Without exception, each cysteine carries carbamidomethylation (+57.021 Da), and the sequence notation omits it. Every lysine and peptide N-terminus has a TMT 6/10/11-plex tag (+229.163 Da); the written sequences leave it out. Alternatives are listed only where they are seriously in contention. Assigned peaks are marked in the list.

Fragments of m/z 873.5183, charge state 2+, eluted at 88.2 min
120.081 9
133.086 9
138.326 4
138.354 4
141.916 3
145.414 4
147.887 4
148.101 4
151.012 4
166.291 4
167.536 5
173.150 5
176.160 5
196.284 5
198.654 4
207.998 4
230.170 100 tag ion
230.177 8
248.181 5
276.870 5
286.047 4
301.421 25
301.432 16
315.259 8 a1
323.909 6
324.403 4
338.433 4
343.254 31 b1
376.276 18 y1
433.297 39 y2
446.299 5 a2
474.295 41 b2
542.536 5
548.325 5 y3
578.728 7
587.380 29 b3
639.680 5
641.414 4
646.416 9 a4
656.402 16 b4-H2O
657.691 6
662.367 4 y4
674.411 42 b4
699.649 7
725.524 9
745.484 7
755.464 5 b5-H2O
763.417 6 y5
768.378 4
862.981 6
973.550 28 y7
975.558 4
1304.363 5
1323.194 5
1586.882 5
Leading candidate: LMLSVPLTNDGK (99%)
Mods: only the fixed ones | Precursor mass error: +3.3 ppm | Explained intensity: 63% | Bonds covered: 10 of 11 | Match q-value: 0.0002 | From protein: DCC-interacting protein 13-beta (Appl2, Q8K3G9) | Residues: 626-637 | Neutral mass: 1745.022 Da | Order not fixed by the main ion series: P6-L7

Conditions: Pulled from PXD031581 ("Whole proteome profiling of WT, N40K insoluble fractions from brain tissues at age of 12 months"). Organism of origin: Mus musculus. Recorded for this sample: run type: fraction series; material: hippocampus; time: 12 months of age; extract: RIPA-insoluble fraction (8 M urea, 2% SDS); tmt mix: wild type and N40K transgenic; fraction: 35. Peptides were generated by digestion with trypsin. Fragmentation was carried out by HCD, with Q Exactive HF as the instrument.